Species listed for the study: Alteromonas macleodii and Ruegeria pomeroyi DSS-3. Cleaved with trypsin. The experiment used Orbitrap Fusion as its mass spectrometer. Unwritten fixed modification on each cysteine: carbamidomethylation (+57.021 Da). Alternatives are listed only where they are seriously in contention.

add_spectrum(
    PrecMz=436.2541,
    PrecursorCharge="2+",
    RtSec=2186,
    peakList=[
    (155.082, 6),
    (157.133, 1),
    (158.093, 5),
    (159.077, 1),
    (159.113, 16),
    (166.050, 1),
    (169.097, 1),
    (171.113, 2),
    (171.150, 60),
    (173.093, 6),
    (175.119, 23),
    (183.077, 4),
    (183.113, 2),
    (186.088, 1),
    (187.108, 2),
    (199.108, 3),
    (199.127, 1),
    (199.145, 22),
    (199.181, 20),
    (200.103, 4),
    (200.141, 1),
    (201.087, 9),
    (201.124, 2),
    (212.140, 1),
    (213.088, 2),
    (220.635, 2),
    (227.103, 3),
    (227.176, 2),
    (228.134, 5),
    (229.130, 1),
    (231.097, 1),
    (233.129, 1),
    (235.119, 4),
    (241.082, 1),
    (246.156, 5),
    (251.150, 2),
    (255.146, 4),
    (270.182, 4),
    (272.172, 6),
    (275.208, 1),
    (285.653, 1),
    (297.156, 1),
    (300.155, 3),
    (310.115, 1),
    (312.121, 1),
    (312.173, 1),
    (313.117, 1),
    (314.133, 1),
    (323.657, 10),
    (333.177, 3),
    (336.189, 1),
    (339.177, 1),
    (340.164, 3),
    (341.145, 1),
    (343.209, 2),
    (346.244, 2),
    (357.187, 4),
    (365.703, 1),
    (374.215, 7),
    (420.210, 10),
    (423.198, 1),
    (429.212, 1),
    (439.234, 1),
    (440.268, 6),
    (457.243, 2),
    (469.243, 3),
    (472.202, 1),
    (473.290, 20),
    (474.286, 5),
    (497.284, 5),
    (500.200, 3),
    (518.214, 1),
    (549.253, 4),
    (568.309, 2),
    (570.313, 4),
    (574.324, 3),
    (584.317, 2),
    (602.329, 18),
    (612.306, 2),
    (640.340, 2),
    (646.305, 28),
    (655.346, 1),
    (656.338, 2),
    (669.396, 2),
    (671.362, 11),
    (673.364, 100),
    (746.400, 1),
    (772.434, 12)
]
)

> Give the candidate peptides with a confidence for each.
VVAEVQAR - high

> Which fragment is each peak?
175.119 -> y1, 246.156 -> y2, 374.215 -> y3, 602.329 -> y5, 673.364 -> y6, 772.434 -> y7, 199.145 -> b2, 270.182 -> b3, 158.093 -> y1-NH3, 229.130 -> y2-NH3, 357.187 -> y3-NH3, 584.317 -> y5-H2O, 656.338 -> y6-NH3, 171.150 -> a2, 171.113 -> int(VA), 173.093 -> int(AE-CO), 183.077 -> int(AE-H2O), 200.103 -> int(QA), 200.141 -> int(VQ-CO), 201.087 -> int(AE), 228.134 -> int(VQ), 300.155 -> int(VAE)

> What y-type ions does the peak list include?
y1, y2, y3, y5, y6 and y7.